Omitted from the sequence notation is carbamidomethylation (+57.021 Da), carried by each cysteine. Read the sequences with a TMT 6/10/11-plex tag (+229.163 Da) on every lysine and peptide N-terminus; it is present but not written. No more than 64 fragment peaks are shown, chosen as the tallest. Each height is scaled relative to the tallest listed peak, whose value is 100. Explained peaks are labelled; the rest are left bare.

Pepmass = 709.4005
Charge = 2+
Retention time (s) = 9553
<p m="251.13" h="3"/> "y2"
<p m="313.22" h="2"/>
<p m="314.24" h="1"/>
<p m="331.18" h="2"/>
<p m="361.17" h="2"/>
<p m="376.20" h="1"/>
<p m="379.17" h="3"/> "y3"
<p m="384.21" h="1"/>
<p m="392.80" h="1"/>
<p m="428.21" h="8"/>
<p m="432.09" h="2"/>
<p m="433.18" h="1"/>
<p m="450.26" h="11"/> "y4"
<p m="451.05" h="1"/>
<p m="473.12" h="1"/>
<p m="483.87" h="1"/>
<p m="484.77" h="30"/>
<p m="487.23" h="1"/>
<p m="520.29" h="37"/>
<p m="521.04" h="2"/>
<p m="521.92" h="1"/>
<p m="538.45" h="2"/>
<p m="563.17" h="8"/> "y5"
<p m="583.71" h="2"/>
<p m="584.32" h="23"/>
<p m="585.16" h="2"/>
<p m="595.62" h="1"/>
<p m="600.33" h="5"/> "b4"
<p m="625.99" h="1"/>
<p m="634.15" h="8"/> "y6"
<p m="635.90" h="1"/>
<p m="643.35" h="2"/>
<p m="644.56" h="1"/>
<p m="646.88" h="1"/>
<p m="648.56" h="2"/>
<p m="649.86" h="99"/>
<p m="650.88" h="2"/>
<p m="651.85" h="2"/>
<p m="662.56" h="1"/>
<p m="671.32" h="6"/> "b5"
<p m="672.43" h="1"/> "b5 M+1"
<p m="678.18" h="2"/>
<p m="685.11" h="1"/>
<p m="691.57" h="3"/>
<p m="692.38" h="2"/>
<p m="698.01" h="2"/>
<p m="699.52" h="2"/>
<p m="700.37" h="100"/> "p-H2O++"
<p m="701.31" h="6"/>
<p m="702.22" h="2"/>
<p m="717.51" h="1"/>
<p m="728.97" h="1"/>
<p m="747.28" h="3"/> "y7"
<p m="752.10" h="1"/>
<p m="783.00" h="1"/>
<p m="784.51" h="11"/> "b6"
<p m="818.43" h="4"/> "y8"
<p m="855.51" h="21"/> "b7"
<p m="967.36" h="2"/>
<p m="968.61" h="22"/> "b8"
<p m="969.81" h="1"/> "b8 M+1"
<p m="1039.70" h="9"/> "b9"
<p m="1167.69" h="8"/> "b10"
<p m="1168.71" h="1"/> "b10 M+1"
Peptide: GEAIALAIAQMT (confident)
Calculated mass: 1416.7849 Da
Error: +1.1 ppm
Explained intensity: 46%
Protein: Centromere/microtubule-binding protein cbf5 (PAPYR_3224, A0ABQ8UN45)
Taxon: Paratrimastix pyriformis
Observed mass: 1416.786 Da
Residues whose order the peaks leave open: G1-I4, M11-T12

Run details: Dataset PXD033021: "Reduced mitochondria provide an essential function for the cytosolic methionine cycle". Source organism: Paratrimastix pyriformis. Experimental condition: material: cells; tmt channels: differential centrifugation subcellular fractions (LOPIT). The digesting enzyme was trypsin. Measured on Orbitrap Fusion (CID). Low-resolution MS/MS; allow 0.5 m/z on fragment masses.